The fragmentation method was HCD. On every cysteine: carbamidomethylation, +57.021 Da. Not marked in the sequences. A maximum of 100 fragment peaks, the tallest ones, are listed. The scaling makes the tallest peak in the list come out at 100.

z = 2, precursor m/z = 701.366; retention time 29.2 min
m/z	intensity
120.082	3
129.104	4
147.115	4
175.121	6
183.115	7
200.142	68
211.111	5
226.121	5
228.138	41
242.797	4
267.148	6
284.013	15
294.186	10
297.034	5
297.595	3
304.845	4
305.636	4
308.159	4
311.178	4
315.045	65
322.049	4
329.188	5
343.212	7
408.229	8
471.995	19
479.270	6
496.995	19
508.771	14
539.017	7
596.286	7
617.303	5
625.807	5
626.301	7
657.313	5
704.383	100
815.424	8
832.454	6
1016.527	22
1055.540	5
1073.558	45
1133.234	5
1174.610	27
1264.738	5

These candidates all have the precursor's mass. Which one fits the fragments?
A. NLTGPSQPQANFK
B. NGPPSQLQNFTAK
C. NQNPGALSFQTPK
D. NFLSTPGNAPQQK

Select A (NLTGPSQPQANFK).

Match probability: 0.99
Fragment assignments: 704.383 = y6, 200.142 = a2, 1073.558 = y10, 228.138 = b2, 1174.610 = y11, 1016.527 = y9, 508.771 = y9²⁺, 294.186 = y2, 408.229 = y3, 815.424 = y7-NH3, 832.454 = y7, 479.270 = y4, 1055.540 = y10-H2O, 329.188 = b3, 226.121 = internal-QP, 211.111 = b2-NH3, 311.178 = b3-H2O, 129.104 = y1-H2O, 147.115 = y1, 120.082 = Imm-F